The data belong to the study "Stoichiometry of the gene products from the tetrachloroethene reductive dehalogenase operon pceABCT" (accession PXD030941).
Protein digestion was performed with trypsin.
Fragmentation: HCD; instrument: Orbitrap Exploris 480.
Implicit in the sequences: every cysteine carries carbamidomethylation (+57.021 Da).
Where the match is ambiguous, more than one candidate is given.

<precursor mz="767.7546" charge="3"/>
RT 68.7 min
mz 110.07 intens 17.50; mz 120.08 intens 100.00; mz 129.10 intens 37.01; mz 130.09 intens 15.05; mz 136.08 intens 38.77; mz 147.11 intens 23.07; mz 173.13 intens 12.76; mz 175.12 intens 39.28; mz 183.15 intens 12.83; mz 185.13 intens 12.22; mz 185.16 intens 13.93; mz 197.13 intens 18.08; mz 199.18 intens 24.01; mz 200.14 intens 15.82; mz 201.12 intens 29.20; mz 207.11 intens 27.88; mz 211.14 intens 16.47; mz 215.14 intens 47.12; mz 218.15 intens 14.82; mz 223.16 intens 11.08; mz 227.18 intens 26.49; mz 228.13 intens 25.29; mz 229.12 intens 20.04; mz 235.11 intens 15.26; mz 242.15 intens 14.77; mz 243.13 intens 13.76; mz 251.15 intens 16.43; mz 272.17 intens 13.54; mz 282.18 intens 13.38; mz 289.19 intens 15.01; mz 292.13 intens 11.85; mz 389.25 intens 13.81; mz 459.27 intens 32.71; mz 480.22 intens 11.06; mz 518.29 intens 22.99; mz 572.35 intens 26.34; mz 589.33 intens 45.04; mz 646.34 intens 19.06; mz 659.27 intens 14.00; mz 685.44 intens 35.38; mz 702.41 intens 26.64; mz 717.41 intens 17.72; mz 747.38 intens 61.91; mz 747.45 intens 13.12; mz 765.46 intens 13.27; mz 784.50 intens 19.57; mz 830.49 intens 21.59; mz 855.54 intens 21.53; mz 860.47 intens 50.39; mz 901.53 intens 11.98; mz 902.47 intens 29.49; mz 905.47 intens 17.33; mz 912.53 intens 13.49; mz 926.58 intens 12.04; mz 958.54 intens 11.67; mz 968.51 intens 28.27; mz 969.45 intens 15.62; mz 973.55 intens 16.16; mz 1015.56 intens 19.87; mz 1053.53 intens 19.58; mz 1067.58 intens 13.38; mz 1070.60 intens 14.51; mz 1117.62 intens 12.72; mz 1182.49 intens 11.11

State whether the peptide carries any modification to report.
No, there is none to report.

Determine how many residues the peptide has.
The peptide has 22 residues.

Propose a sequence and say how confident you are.
ELGLRPVFGTNGSLLTEDLAAK
Confidence: 0.99

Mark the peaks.
immonium F at 120.08, y1-H2O at 129.10, y1-NH3 at 130.09, y1 at 147.11, y2-H2O at 200.14, y2-NH3 at 201.12, a2 at 215.14, y2 at 218.15, b2 at 243.13, y3 at 289.19, y6 at 646.34, y7 at 747.38, b7-H2O at 747.45, b7 at 765.46, y8 at 860.47, b8 at 912.53, y9 at 973.55, b10 at 1070.60, y11 at 1117.62
Probable second peptide in the scan: FGAGQVSLSFETDQQLAETIR (3+, m/z 766.38): y1 at 175.12, y3 at 389.25, y4 at 518.29, y5 at 589.33, y6 at 702.41